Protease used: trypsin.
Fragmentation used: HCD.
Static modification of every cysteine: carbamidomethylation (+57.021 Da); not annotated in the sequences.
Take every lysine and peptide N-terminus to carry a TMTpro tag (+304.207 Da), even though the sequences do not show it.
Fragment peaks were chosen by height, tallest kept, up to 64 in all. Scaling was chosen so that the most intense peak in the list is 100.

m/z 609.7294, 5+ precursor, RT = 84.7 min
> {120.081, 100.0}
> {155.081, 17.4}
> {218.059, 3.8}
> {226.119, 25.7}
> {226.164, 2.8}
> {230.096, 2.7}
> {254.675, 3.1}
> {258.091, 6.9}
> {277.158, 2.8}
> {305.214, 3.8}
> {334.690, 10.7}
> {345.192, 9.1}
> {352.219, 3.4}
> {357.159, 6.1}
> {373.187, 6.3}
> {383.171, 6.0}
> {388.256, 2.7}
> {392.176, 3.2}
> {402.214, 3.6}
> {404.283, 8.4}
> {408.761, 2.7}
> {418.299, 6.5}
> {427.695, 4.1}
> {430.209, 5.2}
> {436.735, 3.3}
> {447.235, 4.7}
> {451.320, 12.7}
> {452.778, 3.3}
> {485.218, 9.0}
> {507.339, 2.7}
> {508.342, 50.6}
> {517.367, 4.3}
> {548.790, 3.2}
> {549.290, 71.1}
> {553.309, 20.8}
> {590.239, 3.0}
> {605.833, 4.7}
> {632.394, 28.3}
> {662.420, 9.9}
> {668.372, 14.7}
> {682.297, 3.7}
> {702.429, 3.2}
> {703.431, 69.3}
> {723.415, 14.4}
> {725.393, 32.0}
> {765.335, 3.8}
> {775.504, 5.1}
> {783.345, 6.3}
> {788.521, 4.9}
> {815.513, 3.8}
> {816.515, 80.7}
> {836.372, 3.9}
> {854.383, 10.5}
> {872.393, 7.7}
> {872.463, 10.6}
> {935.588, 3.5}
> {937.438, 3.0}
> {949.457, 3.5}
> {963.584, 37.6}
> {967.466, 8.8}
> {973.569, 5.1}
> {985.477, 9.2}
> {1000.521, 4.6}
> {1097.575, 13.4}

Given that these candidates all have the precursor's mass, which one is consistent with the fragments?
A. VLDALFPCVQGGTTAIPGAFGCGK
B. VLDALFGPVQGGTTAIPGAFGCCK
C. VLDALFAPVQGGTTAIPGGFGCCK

A, sequence VLDALFPCVQGGTTAIPGAFGCGK.

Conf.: 99%
Fragment matches:
120.081: imm(F)
816.515: b5
549.290: y8++
703.431: b4
508.342: y2
963.584: b6
725.393: y4
632.394: b3
226.119: int(PGA)
155.081: int(PG)
668.372: y3
1097.575: y8
451.320: y1
334.690: y3++
872.463: y5
485.218: int(PCVQ)
404.283: b1
258.091: int(PC)
373.187: int(PGAF)
357.159: int(PCV)
430.209: int(PGAFG)
788.521: a5
605.833: y9++
1000.521: y7
517.367: b2
305.214: tag ion
218.059: int(GC)
935.588: a6
436.735: y5++
254.675: y2++
590.239: int(PGAFGC)
226.164: y1++
230.096: int(PC-CO)
Probable second peptide in the scan: IPFLESLGLPSPPR/3 at m/z 609.69, with y5 553.309, b3 662.420, y7 723.415, b4 775.504